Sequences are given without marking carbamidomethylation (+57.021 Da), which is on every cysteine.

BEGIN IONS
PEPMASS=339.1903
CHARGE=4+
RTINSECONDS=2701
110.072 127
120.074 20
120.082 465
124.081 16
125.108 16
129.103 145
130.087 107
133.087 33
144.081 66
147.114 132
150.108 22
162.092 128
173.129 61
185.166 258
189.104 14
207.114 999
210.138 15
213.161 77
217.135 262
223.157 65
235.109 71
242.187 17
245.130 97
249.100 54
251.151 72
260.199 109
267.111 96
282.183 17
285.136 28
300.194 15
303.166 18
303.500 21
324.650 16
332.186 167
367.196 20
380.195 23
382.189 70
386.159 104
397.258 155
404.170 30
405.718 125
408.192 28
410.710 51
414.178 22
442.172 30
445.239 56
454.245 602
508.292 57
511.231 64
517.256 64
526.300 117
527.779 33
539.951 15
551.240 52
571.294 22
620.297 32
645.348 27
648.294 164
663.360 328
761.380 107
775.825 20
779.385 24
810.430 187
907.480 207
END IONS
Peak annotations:
y1 +K: 147.114
y2 +L: 260.199
y3 +H: 397.258
y4 +E: 526.300
y5 +H: 663.360
y5^2+: 332.186
y6 +F: 810.430
y6^2+: 405.718
y7 +P: 907.480
y7^2+: 454.245
y7^3+: 303.166
y8^2+ +F: 527.779
y9^2+ +S: 571.294
b2 +VL: 213.161
b3 +S: 300.194
y1-18: 129.103
y1-17: 130.087
y2-18: 242.187
y4-18: 508.292
y5-18: 645.348
y7-18^2+: 445.239
b3-18: 282.183
a2: 185.166
internal SF-28: 207.114
internal FP-28: 217.135
internal HL-28: 223.157
internal SF: 235.109
internal FP: 245.130
internal HE-18: 249.100
internal HL: 251.151
internal HE: 267.111
internal FH: 285.136
internal EHL: 380.195
internal PFH: 382.189
internal HEH-18: 386.159
internal HEH: 404.170
internal FHE: 414.178
internal PFHE: 511.231
internal HEHL: 517.256
internal FHEH: 551.240
internal PFHEH: 648.294
internal PFHEHL: 761.380
immonium H: 110.072
immonium F: 120.082
Match: VLSFPFHEHLK 99%
PTMs: none
Theoretical neutral mass: 1352.7241 Da
Precursor error: +5.9 ppm
Share of listed intensity explained: 90%
Cleavages seen: 9 of 10
Species: Homo sapiens
Order not fixed by the main ion series: V1-L2

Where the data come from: The specimen is from Homo sapiens. The fragments were produced by HCD.